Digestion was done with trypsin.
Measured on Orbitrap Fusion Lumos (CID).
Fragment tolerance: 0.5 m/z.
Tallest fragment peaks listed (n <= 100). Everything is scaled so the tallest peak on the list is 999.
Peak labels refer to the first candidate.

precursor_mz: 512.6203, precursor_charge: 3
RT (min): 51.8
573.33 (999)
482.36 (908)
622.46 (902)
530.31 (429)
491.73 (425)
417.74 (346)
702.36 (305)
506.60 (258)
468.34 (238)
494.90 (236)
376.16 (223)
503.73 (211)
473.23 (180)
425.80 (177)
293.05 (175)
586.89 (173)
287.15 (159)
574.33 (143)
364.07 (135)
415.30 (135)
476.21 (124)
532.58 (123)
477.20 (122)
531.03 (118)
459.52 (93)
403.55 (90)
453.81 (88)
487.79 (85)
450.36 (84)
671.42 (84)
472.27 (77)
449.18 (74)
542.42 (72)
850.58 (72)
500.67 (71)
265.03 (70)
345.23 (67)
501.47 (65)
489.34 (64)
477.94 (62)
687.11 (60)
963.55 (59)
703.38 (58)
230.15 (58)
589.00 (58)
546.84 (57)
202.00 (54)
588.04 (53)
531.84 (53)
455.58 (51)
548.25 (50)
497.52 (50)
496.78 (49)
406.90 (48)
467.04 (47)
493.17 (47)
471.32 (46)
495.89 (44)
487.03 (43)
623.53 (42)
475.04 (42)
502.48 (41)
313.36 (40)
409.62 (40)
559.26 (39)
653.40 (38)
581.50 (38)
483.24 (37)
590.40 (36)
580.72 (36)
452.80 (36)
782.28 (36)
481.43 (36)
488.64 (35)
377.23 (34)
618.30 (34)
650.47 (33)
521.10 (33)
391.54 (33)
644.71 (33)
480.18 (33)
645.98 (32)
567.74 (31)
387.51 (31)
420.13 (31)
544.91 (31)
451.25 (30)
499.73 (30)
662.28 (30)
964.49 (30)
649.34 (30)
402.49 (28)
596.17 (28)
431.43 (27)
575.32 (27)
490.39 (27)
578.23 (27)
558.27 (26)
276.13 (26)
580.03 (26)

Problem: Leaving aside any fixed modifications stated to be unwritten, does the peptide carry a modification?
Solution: The answer is yes: a TMT 6/10/11-plex tag on K5.

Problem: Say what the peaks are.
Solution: 287.15 y5++; 293.05 b2+; 345.23 y3+; 364.07 b3+; 415.30 y9+++; 417.74 b5++; 473.23 b6-H2O++; 476.21 y4+; 482.36 b6++; 506.60 p-H2O+++; 530.31 y7++; 531.03 b7++; 573.33 y5+; 574.33 y5+ isotope; 586.89 y8++; 622.46 y9++; 702.36 y6+; 703.38 y6+ isotope; 963.55 b6+; 964.49 b6+ isotope

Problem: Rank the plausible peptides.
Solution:
1. YEALK[+229.1629]EPMVAR (confidence 99%)

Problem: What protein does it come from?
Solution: Spectrin alpha chain, non-erythrocytic 1 (SPTAN1, Q13813), residues 766 to 776.

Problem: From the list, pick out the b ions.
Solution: b2, b3, b5, b6 and b7.